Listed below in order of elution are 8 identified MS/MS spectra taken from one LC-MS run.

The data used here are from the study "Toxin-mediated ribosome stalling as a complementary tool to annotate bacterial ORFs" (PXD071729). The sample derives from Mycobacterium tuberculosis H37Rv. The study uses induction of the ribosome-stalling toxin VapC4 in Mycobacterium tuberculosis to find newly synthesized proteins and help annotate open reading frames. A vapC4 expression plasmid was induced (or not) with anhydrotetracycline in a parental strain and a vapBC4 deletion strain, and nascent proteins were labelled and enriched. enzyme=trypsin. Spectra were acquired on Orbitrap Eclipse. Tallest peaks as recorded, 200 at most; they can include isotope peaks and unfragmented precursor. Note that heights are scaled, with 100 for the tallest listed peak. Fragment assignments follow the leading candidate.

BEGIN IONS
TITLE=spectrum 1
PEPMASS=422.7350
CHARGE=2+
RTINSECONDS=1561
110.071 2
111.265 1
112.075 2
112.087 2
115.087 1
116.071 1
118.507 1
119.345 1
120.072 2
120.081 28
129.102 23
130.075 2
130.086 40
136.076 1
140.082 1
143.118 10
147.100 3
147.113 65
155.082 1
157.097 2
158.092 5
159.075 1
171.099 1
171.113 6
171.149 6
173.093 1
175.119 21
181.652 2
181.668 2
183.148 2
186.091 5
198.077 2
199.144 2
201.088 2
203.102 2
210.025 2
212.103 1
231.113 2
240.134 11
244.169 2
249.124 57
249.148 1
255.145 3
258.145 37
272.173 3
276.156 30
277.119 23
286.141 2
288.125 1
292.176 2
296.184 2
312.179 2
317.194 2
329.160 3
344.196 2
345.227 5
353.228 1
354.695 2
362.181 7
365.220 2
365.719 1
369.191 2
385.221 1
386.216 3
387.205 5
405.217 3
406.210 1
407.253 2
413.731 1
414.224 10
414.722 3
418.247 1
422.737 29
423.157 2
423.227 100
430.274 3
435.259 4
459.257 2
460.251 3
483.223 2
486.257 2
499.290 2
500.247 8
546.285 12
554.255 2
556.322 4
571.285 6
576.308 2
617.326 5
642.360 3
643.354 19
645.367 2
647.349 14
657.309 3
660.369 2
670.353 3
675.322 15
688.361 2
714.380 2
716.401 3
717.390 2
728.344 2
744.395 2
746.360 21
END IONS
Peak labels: {"175.119": "y1", "345.227": "y3", "460.251": "y4", "688.361": "y6", "385.221": "b3", "500.247": "b4", "571.285": "b5", "286.141": "b5^2", "670.353": "b6", "158.092": "y1-NH3", "483.223": "b4-NH3", "554.255": "b5-NH3", "642.360": "a6", "413.731": "parent-H2O^2", "414.224": "parent-NH3^2", "422.737": "parent^2", "112.087": "immonium R-NH3", "414.722": "parent-NH3^2 isotope"}
Best candidate: RLDDAVR (90%)

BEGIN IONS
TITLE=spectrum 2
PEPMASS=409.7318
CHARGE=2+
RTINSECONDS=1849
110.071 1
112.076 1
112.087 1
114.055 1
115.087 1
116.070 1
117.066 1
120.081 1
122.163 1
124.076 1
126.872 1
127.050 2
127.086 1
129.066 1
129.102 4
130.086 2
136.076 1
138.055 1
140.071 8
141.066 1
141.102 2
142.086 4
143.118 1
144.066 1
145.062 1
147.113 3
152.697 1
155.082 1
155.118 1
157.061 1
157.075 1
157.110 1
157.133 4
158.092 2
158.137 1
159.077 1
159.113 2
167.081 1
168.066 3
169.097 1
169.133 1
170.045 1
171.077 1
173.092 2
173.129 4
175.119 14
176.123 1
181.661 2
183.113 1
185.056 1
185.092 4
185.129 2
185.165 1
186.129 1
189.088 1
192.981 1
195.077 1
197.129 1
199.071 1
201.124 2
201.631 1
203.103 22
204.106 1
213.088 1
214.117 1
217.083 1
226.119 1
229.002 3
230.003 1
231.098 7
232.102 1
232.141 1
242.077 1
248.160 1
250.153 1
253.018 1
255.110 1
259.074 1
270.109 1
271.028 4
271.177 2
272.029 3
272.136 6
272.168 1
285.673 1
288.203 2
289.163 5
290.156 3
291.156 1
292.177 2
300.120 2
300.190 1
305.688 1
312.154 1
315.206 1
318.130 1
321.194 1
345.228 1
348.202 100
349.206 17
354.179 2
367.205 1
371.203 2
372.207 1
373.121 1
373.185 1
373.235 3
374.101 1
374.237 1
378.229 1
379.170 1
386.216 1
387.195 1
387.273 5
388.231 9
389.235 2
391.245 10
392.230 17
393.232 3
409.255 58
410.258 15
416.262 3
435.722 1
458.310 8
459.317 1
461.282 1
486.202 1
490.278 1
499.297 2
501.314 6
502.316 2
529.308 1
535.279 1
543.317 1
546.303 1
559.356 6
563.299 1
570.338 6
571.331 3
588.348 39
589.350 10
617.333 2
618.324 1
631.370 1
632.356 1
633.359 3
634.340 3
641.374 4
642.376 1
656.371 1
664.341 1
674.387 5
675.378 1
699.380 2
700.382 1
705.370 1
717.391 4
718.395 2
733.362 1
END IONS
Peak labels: {"175.119": "y1", "345.228": "y3", "416.262": "y4", "563.299": "y5", "634.340": "y6", "705.370": "y7", "185.129": "b2", "157.110": "y1-H2O", "158.092": "y1-NH3", "499.297": "y5-CH4SO", "570.338": "y6-CH4SO", "641.374": "y7-CH4SO", "157.133": "a2", "112.087": "immonium R-NH3", "158.137": "a2 isotope", "176.123": "y1 isotope", "642.376": "y7-CH4SO isotope"}
Best candidate: LAAM[+15.9949]AAVR (90%)

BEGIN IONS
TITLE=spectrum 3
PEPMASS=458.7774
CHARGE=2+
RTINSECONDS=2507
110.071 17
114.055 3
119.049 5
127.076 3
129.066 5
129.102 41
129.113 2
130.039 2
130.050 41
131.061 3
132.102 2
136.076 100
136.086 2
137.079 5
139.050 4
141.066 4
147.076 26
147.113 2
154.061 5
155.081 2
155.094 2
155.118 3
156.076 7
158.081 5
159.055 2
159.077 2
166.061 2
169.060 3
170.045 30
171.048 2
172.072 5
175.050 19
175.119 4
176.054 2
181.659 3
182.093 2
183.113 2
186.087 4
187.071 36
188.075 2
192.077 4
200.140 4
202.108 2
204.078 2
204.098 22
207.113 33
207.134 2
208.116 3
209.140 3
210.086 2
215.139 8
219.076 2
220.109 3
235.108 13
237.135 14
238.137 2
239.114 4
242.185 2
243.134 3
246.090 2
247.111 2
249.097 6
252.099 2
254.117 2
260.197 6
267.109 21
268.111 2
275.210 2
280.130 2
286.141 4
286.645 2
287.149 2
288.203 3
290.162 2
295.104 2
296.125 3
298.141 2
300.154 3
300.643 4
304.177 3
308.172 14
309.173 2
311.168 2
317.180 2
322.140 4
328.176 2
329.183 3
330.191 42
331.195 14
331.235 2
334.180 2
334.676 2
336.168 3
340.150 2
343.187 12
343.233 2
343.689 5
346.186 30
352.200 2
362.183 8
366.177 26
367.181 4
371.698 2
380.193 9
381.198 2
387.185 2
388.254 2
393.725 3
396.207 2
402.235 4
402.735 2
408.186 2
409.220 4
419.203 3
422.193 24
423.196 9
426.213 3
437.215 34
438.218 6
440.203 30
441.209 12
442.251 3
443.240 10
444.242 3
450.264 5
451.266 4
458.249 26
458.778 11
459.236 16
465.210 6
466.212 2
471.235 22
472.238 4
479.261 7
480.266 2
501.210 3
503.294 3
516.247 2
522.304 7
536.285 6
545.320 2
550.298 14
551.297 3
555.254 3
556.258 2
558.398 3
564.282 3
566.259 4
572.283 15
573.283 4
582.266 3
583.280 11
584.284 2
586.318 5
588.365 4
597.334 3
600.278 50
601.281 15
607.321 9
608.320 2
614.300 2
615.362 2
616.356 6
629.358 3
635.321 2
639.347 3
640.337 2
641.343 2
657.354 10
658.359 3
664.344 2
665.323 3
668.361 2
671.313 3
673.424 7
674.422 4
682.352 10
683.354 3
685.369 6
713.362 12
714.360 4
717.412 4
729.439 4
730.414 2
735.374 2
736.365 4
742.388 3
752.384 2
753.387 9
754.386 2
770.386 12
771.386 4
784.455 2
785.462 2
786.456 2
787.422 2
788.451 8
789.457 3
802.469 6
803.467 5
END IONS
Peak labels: {"132.102": "y1", "260.197": "y2", "331.235": "y3", "388.254": "y4", "588.365": "y6", "717.412": "y7", "788.451": "y8", "200.140": "b2", "329.183": "b3", "586.318": "b6", "657.354": "b7", "242.185": "y2-H2O", "183.113": "b2-NH3", "311.168": "b3-H2O", "639.347": "b7-H2O", "640.337": "b7-NH3", "629.358": "a7", "450.264": "parent-NH3^2", "458.778": "parent^2", "641.343": "b7-NH3 isotope", "658.359": "b7 isotope", "789.457": "y8 isotope"}
Best candidate: KAESLGAKL (90%)
Probably mixed in: YAVHEIGQ, 2+, precursor 458.73. Ions: y1 147.076, y2 204.098, b2 235.108, y3 317.180, b4 471.235, y5 583.280, b5 600.278, y6 682.352, b6 713.362, y7 753.387, b7 770.386

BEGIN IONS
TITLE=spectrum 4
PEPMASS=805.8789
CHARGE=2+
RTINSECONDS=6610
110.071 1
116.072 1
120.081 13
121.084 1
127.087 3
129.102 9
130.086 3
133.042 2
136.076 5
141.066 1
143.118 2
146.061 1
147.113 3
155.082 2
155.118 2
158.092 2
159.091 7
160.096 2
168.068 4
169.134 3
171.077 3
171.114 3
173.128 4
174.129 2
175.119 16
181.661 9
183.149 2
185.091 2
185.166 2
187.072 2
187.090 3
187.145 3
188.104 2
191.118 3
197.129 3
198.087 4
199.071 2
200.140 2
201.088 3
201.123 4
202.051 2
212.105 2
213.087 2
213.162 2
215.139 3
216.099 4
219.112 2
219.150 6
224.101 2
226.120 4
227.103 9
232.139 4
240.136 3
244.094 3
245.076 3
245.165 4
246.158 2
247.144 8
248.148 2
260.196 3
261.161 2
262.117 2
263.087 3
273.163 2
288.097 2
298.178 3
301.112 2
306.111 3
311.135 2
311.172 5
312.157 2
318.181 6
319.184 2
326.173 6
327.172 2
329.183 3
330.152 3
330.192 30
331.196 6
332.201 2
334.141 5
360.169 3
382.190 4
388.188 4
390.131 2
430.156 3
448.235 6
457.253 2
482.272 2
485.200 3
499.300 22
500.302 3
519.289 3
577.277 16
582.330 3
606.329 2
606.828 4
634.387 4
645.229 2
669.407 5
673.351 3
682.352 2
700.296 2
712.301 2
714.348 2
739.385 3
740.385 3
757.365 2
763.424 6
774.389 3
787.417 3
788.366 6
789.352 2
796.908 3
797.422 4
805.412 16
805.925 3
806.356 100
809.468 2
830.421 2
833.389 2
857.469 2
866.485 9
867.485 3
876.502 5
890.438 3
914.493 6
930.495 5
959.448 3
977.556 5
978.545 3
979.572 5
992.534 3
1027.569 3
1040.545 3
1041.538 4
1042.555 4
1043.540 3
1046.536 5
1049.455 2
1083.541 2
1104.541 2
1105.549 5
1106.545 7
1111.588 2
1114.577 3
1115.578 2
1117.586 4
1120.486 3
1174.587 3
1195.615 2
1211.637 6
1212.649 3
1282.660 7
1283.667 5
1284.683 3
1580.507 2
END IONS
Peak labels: {"175.119": "y1", "232.139": "y2", "499.300": "y5", "669.407": "y7", "857.469": "y9", "914.493": "y10", "1027.569": "y11", "1174.587": "y12", "263.087": "b2", "158.092": "y1-NH3", "482.272": "y5-NH3", "245.076": "b2-H2O", "500.302": "y5 isotope"}
Best candidate: MMSSM[+15.9949]LGGMGIPGIGR (95%)

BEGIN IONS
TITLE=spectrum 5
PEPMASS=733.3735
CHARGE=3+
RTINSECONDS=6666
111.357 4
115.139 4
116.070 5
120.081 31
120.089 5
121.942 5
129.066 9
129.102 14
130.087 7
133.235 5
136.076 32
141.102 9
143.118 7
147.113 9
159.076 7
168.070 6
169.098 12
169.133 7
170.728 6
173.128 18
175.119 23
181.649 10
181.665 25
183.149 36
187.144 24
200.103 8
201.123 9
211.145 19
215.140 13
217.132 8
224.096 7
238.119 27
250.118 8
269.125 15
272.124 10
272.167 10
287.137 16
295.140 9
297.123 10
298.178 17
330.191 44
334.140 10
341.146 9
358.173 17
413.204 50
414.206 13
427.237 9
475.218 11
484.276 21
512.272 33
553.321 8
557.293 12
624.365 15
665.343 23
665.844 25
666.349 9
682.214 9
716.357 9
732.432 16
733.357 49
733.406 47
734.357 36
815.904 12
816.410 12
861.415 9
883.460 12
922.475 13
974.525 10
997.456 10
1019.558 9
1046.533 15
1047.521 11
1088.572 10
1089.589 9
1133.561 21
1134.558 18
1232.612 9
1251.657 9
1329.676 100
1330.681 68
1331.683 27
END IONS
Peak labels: {"175.119": "y1", "553.321": "y4", "624.365": "y5", "883.460": "y7", "1046.533": "y8", "1133.561": "y9", "1232.612": "y10", "1329.676": "y11", "665.343": "y11^2", "815.904": "y14^2", "159.076": "b2", "287.137": "b3", "358.173": "b4", "269.125": "b3-H2O", "341.146": "b4-NH3", "298.178": "internal PIS", "413.204": "internal PISD", "512.272": "internal PISDV", "136.076": "immonium Y", "414.206": "internal PISD isotope", "665.844": "y11^2 isotope", "666.349": "y11^2 2nd isotope", "816.410": "y14^2 isotope", "1134.558": "y9 isotope", "1330.681": "y11 isotope", "1331.683": "y11 2nd isotope"}
Best candidate: ASQAPISDVPVSYMQAQHIR (99%)

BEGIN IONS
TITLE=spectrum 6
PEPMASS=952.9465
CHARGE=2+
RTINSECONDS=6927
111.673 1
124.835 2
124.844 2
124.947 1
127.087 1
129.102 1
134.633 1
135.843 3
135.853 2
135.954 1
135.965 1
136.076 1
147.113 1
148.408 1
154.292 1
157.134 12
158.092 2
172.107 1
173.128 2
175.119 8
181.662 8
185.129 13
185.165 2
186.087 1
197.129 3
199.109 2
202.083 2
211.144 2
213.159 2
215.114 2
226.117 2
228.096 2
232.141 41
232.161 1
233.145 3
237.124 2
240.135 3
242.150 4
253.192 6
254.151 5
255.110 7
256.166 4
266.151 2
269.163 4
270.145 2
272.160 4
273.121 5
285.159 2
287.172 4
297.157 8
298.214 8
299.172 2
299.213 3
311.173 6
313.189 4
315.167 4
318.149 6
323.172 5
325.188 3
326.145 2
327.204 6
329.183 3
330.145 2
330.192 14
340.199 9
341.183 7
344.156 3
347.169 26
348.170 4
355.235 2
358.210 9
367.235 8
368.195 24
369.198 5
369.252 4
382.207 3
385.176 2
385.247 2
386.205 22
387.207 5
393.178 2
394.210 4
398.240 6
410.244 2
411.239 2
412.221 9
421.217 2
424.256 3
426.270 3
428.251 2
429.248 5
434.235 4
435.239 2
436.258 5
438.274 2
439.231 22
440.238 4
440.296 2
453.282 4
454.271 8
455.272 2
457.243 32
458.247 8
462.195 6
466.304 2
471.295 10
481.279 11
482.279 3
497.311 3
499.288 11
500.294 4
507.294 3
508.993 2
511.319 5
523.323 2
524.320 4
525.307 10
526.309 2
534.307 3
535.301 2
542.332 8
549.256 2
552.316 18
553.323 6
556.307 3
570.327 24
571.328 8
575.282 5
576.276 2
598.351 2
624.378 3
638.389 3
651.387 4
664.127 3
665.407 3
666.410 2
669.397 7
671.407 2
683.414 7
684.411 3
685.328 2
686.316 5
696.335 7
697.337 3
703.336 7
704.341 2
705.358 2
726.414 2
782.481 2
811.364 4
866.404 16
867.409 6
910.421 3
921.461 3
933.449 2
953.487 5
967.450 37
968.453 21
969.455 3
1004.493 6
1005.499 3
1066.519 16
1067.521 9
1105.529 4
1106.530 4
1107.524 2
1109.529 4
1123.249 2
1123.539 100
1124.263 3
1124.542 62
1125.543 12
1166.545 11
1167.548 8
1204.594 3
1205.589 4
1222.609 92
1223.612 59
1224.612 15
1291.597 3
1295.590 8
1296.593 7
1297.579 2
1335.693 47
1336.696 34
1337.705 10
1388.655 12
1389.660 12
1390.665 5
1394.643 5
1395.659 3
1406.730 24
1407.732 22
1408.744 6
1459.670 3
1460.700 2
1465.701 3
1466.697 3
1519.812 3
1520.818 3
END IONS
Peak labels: {"175.119": "y1", "232.141": "y2", "933.449": "y7", "1004.493": "y8", "1291.597": "y11", "1388.655": "y12", "315.167": "b4", "158.092": "y1-NH3", "215.114": "y2-NH3", "686.316": "y12-NH3^2", "297.157": "b4-H2O", "287.172": "a4", "136.076": "immonium Y", "233.145": "y2 isotope", "1005.499": "y8 isotope", "1389.660": "y12 isotope", "1390.665": "y12 2nd isotope"}
Best candidate: AGSVMAPTADALYDFYGR (85%)
Probably mixed in: IAGGSLAIVGVTYQLDDGR, 2+, precursor 953.01. Ions: b2 185.129, b3 242.150, b4 299.172, y3 347.169, b5 386.205, y4 462.195, b6 499.288, b7 570.327, y5 575.282, b8 683.414, y6 703.336, b9 782.481, y7 866.404, y8 967.450, y9 1066.519, y10 1123.539, y11 1222.609, y12 1335.693, y13 1406.730, y14 1519.812

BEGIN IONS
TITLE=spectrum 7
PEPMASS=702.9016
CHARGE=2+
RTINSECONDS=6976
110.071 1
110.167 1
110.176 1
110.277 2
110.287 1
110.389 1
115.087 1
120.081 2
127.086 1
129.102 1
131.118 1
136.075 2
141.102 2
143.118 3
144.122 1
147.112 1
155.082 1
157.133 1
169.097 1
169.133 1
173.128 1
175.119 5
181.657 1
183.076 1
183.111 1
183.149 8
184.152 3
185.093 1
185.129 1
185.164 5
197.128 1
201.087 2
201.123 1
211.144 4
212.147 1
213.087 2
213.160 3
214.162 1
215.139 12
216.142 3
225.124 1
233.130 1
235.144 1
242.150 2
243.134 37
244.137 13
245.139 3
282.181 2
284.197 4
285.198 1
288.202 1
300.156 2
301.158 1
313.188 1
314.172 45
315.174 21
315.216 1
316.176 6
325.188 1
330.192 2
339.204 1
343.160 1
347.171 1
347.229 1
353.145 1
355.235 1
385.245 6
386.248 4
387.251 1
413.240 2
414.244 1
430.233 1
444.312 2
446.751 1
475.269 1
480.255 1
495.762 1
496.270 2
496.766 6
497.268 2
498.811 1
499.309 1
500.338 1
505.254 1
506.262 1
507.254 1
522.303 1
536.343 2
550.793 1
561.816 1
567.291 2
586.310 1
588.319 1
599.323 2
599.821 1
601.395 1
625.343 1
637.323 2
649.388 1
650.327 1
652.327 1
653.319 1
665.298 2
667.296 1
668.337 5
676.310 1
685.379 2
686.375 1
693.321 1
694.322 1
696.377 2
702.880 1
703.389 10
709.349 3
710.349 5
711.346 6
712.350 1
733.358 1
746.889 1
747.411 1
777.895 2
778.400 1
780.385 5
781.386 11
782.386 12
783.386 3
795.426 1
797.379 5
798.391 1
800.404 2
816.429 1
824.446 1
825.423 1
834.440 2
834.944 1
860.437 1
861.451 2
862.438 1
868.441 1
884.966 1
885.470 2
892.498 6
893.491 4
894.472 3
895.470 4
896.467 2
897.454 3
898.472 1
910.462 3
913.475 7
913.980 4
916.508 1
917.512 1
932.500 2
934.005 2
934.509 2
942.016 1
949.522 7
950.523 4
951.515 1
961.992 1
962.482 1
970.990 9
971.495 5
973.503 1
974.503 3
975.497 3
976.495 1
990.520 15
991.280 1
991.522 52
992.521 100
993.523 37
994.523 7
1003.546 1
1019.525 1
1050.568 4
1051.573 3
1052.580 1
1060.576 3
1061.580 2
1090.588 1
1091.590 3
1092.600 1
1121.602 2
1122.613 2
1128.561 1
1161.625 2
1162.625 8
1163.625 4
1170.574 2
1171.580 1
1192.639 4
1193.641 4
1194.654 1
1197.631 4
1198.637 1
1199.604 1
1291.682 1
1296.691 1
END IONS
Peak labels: {"175.119": "y1", "625.343": "y5", "696.377": "y6", "892.498": "y8", "446.751": "y8^2", "949.522": "y9", "475.269": "y9^2", "1050.568": "y10", "1121.602": "y11", "1192.639": "y12", "213.160": "b2", "284.197": "b3", "355.235": "b4", "932.500": "y9-NH3", "185.164": "a2", "110.071": "immonium H", "214.162": "b2 isotope", "285.198": "b3 isotope", "950.523": "y9 isotope", "1051.573": "y10 isotope", "1052.580": "y10 2nd isotope", "1122.613": "y11 isotope", "1193.641": "y12 isotope", "1194.654": "y12 2nd isotope"}
Best candidate: VIAATGPVAELAHR (90%)
Probably mixed in: IEAVPIAGFAQMR, 2+, precursor 701.88. Ions: b2 243.134, b3 314.172, b4 413.240, y4 505.254, y5 652.327, y6 709.349, y7 780.385, y9 990.520

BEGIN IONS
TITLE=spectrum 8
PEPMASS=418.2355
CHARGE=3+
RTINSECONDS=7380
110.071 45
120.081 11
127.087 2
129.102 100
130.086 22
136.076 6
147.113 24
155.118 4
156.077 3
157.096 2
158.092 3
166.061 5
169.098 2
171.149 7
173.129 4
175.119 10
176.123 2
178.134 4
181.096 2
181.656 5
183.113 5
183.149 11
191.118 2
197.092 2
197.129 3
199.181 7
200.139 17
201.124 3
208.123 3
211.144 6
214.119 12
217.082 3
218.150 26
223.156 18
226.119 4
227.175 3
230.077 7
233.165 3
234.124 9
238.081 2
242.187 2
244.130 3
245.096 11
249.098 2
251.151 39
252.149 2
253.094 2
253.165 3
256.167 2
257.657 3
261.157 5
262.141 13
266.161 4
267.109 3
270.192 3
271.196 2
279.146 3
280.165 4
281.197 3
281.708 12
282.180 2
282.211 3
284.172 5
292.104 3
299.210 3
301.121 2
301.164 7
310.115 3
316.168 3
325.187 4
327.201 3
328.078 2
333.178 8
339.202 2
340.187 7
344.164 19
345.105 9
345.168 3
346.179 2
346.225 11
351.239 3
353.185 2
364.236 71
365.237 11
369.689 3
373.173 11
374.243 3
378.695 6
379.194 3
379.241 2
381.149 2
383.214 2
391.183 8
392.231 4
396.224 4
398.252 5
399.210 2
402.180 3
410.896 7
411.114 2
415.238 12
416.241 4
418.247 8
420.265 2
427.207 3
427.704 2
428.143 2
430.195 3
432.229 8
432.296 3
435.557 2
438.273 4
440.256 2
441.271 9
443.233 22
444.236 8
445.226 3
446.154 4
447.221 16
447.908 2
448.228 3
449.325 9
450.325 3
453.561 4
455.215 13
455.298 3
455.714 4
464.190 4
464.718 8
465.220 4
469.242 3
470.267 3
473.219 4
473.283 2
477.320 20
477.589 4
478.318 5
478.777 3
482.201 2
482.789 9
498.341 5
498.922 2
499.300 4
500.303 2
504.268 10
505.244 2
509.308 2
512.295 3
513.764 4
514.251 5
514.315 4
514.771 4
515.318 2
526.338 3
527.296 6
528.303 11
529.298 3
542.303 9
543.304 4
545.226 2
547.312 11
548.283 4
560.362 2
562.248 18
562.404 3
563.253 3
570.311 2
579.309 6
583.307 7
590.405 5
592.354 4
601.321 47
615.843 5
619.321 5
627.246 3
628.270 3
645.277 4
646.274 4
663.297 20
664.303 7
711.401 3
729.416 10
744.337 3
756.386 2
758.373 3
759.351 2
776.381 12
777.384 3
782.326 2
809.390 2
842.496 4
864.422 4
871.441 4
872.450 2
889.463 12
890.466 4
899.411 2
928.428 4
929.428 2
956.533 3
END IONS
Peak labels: {"147.113": "y1", "218.150": "y2", "333.178": "y3", "447.221": "y4", "562.248": "y5", "663.297": "y6", "776.381": "y7", "889.463": "y8", "513.764": "y9^2", "570.311": "y10^2", "227.175": "b2", "364.236": "b3", "477.320": "b4", "590.405": "b5", "129.102": "y1-H2O", "130.086": "y1-NH3", "201.124": "y2-NH3", "430.195": "y4-NH3", "545.226": "y5-NH3", "646.274": "y6-NH3", "758.373": "y7-H2O", "759.351": "y7-NH3", "199.181": "a2", "449.325": "a4", "345.105": "internal DND", "446.154": "internal TDND", "110.071": "immonium H", "365.237": "b3 isotope", "448.228": "y4 isotope", "450.325": "a4 isotope", "563.253": "y5 isotope", "664.303": "y6 isotope", "777.384": "y7 isotope", "890.466": "y8 isotope"}
Best candidate: LLHILTDNDAK (99%)
Probably mixed in: AKVNIKPLEDK, 3+, precursor 418.92. Ions: b2 200.139, y2 262.141, b3 299.210, y3 391.183, y4 504.268, b5 526.338, y5 601.321, y6 729.416, y7 842.496